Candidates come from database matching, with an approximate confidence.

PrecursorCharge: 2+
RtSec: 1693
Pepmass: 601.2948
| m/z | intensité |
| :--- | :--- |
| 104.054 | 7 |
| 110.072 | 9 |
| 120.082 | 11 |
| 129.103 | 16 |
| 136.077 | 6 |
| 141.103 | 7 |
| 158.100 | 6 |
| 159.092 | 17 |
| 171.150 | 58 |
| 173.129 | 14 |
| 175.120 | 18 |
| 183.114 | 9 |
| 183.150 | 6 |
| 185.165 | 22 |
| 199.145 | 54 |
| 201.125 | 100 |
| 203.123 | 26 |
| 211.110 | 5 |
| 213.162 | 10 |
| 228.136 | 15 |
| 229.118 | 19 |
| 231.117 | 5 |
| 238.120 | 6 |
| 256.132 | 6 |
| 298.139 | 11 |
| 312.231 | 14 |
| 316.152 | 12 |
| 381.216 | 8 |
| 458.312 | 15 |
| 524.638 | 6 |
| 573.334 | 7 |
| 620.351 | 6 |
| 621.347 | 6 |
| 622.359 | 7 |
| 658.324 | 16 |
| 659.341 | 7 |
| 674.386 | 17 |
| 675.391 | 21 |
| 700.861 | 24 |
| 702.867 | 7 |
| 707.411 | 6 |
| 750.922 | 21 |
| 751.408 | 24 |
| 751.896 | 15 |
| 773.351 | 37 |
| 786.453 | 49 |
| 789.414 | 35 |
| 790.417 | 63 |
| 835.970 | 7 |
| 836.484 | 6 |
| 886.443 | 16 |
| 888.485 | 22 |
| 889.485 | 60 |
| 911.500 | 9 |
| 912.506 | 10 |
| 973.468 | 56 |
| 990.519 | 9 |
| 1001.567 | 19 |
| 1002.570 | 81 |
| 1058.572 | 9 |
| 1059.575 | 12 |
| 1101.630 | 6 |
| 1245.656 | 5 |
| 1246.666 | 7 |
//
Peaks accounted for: {"y3": 381.216, "y5": 658.324, "y6": 773.351, "y7": 886.443, "y8": 973.468, "b2": 229.118, "b3": 316.152, "y1-18": 129.103, "b2-18": 211.110, "b3-18": 298.139, "a2": 201.125, "imm(F)": 120.082, "imm(Y)": 136.077}
Best match: DLSLDYNSFK, probability 99%
Modifications: none
Formula: C54H80N12O19
Precursor error: +7.3 ppm
Intensity explained: 26%
Protein: ATP-dependent zinc metalloprotease FtsH (ftsH, A0A8S0W6J9)
Neutral mass: 1200.575 Da
Likely co-fragmented peptide: VVLVDTDIGLR/2 at m/z 600.36, with y1 175.120, b2 199.145, b3 312.231, y4 458.312, y6 674.386, y7 789.414, y8 888.485, b9 912.506, y9 1001.567

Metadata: Organism: Acididesulfobacillus acetoxydans. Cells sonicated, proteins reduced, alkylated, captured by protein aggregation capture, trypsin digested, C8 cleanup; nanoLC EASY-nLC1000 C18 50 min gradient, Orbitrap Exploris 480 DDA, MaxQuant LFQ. Recorded for this sample: strain: DSM 29876; material: cells; medium: anoxic basal medium with glycerol and yeast extract; time: mid-exponential phase; treatment: nitrate as electron acceptor (20 mM nitrate). For digestion, trypsin was used. The measurements used Orbitrap Exploris 480 as the mass spectrometer and HCD for fragmentation.